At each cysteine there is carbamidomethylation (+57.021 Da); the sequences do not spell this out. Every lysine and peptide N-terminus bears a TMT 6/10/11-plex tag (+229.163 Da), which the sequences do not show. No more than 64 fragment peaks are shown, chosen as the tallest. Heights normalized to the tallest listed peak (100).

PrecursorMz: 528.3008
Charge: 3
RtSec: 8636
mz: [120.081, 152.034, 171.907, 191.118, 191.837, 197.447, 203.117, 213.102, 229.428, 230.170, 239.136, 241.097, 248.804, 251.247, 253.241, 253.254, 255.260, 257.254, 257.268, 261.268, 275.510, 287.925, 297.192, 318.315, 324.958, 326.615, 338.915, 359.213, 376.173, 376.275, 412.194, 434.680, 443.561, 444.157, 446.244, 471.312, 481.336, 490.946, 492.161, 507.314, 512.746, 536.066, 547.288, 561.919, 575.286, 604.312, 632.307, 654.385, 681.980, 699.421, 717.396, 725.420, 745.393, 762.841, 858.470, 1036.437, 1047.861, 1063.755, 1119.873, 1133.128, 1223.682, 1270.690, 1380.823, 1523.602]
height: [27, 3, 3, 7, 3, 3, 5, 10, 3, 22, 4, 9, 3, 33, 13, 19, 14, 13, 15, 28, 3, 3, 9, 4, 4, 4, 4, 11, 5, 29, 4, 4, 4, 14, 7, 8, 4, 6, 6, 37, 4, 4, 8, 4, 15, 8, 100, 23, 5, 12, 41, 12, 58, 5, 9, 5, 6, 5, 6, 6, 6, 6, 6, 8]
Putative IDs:
1. ESEGIIAFMK (confidence 99%)
Modifications: only the fixed ones; Formula: C66[13C]8H121N13[15N]2O20S; Precursor error: -2.3 ppm; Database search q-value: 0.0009; From protein: Protein disulfide-isomerase (MGAL_10B042352, A0A8B6BL85); Protein positions: 132-141; Protein's organism: Mytilus galloprovincialis; Precursor neutral mass: 1581.881 Da; Order taken from the database: none
Ion assignments: 120.081 = F immonium; 230.170 = tag ion; 359.213 = b1; 376.275 = y1; 446.244 = b2; 507.314 = y2; 547.288 = a3; 575.286 = b3; 604.312 = a4; 632.307 = b4; 654.385 = y3; 717.396 = a5; 725.420 = y4; 745.393 = b5; 858.470 = b6

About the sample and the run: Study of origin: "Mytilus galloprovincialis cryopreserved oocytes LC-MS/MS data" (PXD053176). The specimen is from Mytilus galloprovincialis. The sample: material: oocytes; multiplexed conditions: seawater control, DMSO 1.5 M, ethylene glycol 1.5 M, each cryoprotectant with flash freezing or monitored slow freezing; fraction: 5. Protease used: trypsin. Mass spectrometer used: LTQ Orbitrap Elite.